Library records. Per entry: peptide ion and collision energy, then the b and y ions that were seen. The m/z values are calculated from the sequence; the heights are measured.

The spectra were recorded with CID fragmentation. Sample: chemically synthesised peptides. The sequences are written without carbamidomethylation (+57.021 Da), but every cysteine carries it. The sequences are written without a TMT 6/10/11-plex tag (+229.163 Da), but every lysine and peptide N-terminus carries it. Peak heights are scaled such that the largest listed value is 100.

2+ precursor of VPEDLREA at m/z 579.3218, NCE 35
829.405		30 = y7
783.445		2 = b5
670.361		90 = b4
603.310		3 = y5
555.334		4 = b3
534.798		5 = b7++
488.283		100 = y4
470.277		6 = b6++
329.239		20 = b1

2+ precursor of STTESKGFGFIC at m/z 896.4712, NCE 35
1500.810		2 = b10
1475.740		4 = y11
1374.693		3 = y10
1353.741		1 = b9
1296.720		2 = b8
1273.645		2 = y9
1149.652		2 = b7
1144.602		10 = y8
1092.630		4 = b6
1057.570		3 = y7
807.451		80 = b11++
750.909		100 = b10++
738.374		2 = y11++
735.372		4 = b5
700.312		33 = y6
687.850		2 = y10++
677.374		26 = b9++
648.864		6 = b8++
648.340		20 = b4
575.329		5 = b7++
546.819		9 = b6++
519.298		3 = b3
496.222		2 = y4
418.250		2 = b2
317.202		2 = b1

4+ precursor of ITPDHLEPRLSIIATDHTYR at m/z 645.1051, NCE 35
1132.620		6 = b8
1067.556		6 = y18++
1035.567		15 = b7
1001.562		41 = b16++
976.485		7 = y8
961.516		3 = y16++
944.049		7 = b15++
906.525		2 = b6
892.986		72 = y15++
863.401		35 = y7
858.006		51 = b13++
836.444		38 = y14++
801.767		93 = b19+++
801.464		71 = b12++
793.441		40 = b5
792.363		48 = y6
771.923		83 = y13++
747.413		14 = b18+++
745.722		29 = y19+++
744.922		22 = b11++
723.397		7 = y12++
713.730		15 = b17+++
712.039		12 = y18+++
701.406		6 = b10++
691.316		30 = y5
679.689		5 = y17+++
668.044		30 = b16+++
656.382		100 = b4
629.702		45 = b15+++
595.660		34 = y15+++
588.804		7 = y10++
576.289		73 = y4
572.340		48 = b13+++
566.814		10 = b8++
557.965		16 = y14+++
545.288		9 = y9++
541.355		4 = b3
534.645		34 = b12+++
518.287		28 = b7++
514.951		35 = y13+++
496.951		14 = b11+++
488.746		7 = y8++
482.600		3 = y12+++
467.940		4 = b10+++
453.766		9 = b6++
444.302		15 = b2
439.230		20 = y3
432.204		9 = y7++
430.566		6 = y11+++
396.685		38 = y6++
392.872		2 = y10+++
363.861		3 = y9+++
346.162		2 = y5++
343.254		8 = b1
338.182		4 = y2
288.648		14 = y4++
231.110		2 = y5+++

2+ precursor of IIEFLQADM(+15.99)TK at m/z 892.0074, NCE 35
1440.761		33 = y10
1327.677		22 = y9
1198.634		33 = y8
1159.656		100 = b8
1051.566		22 = y7
1044.629		33 = b7
973.592		44 = b6
938.481		33 = y6
845.533		67 = b5
810.423		33 = y5
739.386		11 = y4
732.449		44 = b4
624.359		44 = y3
585.381		56 = b3
456.338		22 = b2
376.276		11 = y1
343.254		22 = b1

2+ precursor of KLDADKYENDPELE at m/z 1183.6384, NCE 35
1880.037		2 = b10
1551.738		4 = y11
1365.674		6 = y9
1110.112		7 = b13++
1053.570		7 = b12++
1001.603		12 = b5
940.522		100 = b10++
883.009		4 = b9++
825.987		4 = b8++
815.539		10 = b3
761.466		1 = b7++
587.428		2 = b1

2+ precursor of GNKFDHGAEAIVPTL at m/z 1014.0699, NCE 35
1697.938		4 = b12
1598.869		2 = b11
1157.647		2 = b6
1020.588		13 = b5
948.523		2 = b14++
849.472		100 = b12++
799.938		54 = b11++
743.396		48 = b10++
707.878		18 = b9++
643.356		3 = b8++
607.838		2 = b7++

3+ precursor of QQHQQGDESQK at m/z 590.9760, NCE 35
1051.512		1 = b7
1020.516		10 = y7
892.457		36 = y6
879.463		2 = b5
835.436		12 = y5
751.405		21 = b4
720.409		38 = y4
707.350		4 = y10++
698.326		16 = b10++
643.320		9 = y9++
634.297		17 = b9++
623.346		63 = b3
574.791		100 = y8++
526.260		72 = b7++
510.762		7 = y7++
504.334		43 = y2
486.287		25 = b2
468.746		13 = b6++
446.732		4 = y6++
440.235		51 = b5++
418.222		4 = y5++
376.276		93 = y1
358.229		8 = b1
312.177		14 = b3++

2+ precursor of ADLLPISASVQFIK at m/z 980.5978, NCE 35
1659.988		2 = y13
1584.920		7 = b13
1544.961		13 = y12
1471.836		5 = b12
1431.877		10 = y11
1324.767		5 = b11
1318.793		100 = y10
1221.740		3 = y9
1196.709		3 = b10
1108.656		16 = y8
1097.640		4 = b9
1021.624		8 = y7
1010.608		3 = b8
950.587		13 = y6
939.571		6 = b7
863.555		5 = y5
852.539		10 = b6
830.498		1 = y13++
764.487		10 = y4
739.455		3 = b5
642.402		70 = b4
636.428		11 = y3
529.318		42 = b3
489.360		6 = y2
416.234		55 = b2
376.276		11 = y1
301.207		4 = b1

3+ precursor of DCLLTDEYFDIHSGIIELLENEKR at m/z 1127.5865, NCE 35
1880.080		6 = y14
1766.996		12 = y13
1629.937		29 = y12
1614.756		18 = b11
1603.820		47 = b23++
1542.905		29 = y11
1518.781		47 = y23++
1501.672		59 = b10
1485.884		6 = y10
1438.766		6 = y22++
1425.191		18 = b22++
1386.645		18 = b9
1382.224		18 = y21++
1372.800		35 = y9
1360.670		12 = b21++
1325.682		41 = y20++
1303.649		12 = b20++
1275.158		18 = y19++
1259.716		24 = y8
1239.576		29 = b8
1239.127		24 = b19++
1217.644		53 = y18++
1182.585		12 = b18++
1153.123		35 = y17++
1130.673		12 = y7
1076.513		47 = b7
1071.591		100 = y16++
1061.522		88 = b16++
1017.589		53 = y6
1004.980		41 = b15++
998.057		35 = y15++
948.438		35 = b14++
947.471		47 = b6
940.544		71 = y14++
919.927		18 = b13++
904.505		24 = y5
884.002		41 = y13++
876.411		18 = b12++
832.444		12 = b5
815.472		35 = y12++
775.462		18 = y4
743.446		12 = y10++
731.396		18 = b4
686.904		6 = y9++
630.361		24 = y8++
618.312		24 = b3
532.377		6 = y2
505.228		12 = b2
345.197		12 = b1

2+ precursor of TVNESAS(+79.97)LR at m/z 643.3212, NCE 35
1111.523		3 = b8
998.439		4 = b7
955.424		5 = y8
856.356		6 = y7
831.441		20 = b6
760.404		16 = b5
742.313		6 = y6
673.372		75 = b4
613.271		32 = y5
544.329		11 = b3
526.238		5 = y4
455.201		13 = y3
430.286		15 = b2
428.682		7 = y7++
331.218		13 = b1
288.203		100 = y2

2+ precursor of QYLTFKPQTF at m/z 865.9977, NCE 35
1373.767		24 = y9
1336.803		1 = b7
1239.750		46 = b6
1210.703		24 = y8
1097.619		41 = y7
996.572		21 = y6
882.492		20 = b5
849.503		40 = y5
783.458		78 = b9++
735.424		26 = b4
732.934		61 = b8++
687.387		1 = y9++
668.905		14 = b7++
634.376		31 = b3
620.379		100 = b6++
605.855		1 = y8++
521.292		28 = b2
492.245		14 = y4
358.229		28 = b1

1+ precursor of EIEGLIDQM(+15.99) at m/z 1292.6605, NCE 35
1127.615		40 = b8
999.556		100 = b7
934.455		2 = y8
884.529		37 = b6
771.445		33 = b5
658.361		12 = b4
601.339		18 = b3
472.297		5 = b2

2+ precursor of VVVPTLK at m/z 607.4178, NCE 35
885.597		27 = y6
838.560		3 = b6
786.529		25 = y5
725.476		2 = b5
687.460		100 = y4
590.407		4 = y3
527.375		61 = b3
489.360		5 = y2
428.307		47 = b2
376.276		12 = y1
344.234		1 = y4++
329.239		26 = b1